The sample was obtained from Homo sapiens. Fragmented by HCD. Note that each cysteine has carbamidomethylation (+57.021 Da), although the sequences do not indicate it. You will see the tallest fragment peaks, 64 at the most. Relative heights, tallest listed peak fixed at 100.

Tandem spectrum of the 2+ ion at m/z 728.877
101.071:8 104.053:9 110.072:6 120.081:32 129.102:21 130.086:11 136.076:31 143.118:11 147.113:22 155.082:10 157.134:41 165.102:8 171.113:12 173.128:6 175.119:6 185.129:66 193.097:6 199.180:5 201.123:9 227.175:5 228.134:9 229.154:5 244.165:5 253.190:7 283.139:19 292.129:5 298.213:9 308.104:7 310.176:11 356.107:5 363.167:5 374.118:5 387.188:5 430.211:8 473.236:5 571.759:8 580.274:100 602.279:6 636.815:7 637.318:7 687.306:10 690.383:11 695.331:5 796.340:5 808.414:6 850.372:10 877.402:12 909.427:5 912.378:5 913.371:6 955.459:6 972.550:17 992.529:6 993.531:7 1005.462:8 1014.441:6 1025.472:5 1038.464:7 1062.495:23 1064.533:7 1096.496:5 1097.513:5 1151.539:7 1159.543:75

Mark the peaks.
y1 +K = 147.113, y2 +Y = 310.176, y3 +Y = 473.236, y4 +E = 602.279, y6 +FQ = 877.402, y7 +Q = 1005.462, y8 +G = 1062.495, y9 +P = 1159.543, y9(2+) = 580.274, y10(2+) +I = 636.815, b2 +AL = 185.129, b3 +I = 298.213, y1-H2O = 129.102, y1-NH3 = 130.086, y9-NH3(2+) = 571.759, a2 = 157.134, int. PG = 155.082, int. LI-CO = 199.180, int. LI = 227.175, int. PGQ = 283.139, int. PGQF = 430.211, int. PGQFQE = 687.306, immonium Q = 101.071, immonium F = 120.081, immonium Y = 136.076, y10(2+) isotope = 637.318

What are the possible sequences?
ALIPGQFQEYYK
Est. probability: 99%

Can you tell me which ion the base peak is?
The peak at m/z 580.274 is assigned to y9(2+), which represents the last 9 residues (PGQFQEYYK), charge 2+.